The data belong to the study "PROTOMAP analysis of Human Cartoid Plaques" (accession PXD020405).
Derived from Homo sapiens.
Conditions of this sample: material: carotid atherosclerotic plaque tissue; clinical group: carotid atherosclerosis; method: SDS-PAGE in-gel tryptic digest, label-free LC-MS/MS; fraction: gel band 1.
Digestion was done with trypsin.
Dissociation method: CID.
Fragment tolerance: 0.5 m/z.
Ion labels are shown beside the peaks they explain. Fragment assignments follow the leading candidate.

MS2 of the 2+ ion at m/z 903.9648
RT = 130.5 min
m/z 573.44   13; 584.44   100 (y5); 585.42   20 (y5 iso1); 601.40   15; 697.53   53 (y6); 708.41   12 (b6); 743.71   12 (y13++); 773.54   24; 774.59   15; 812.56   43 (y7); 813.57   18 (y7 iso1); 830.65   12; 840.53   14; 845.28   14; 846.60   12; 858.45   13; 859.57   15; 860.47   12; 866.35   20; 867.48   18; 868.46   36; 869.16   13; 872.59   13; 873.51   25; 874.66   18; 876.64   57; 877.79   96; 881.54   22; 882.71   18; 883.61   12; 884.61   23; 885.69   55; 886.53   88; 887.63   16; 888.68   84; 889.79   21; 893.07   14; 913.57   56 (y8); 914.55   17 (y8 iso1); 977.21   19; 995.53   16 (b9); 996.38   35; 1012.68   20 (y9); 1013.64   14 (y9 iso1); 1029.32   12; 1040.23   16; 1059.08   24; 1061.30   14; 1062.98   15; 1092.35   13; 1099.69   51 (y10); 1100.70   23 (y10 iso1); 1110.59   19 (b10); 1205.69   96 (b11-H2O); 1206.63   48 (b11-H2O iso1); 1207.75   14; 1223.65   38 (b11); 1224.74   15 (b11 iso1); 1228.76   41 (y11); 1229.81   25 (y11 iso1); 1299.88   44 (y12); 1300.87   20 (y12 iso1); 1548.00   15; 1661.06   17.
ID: YSAWAESVTN[Deamidated]LPQVIK
Conf.: 99%
Mods: deamidation on N10
Elemental formula: C83H127N19O26
Monoisotopic mass: 1805.9200 Da
Mass error: -2.7 ppm
Share of listed intensity explained: 44%
Cleavages seen: 9 of 15
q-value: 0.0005
Protein: Complement component C7 (C7, P10643)
Location: 403-418
Species: Homo sapiens
Precursor neutral mass: 1805.915 Da
Order taken from the database: Y1-A3, P12-K16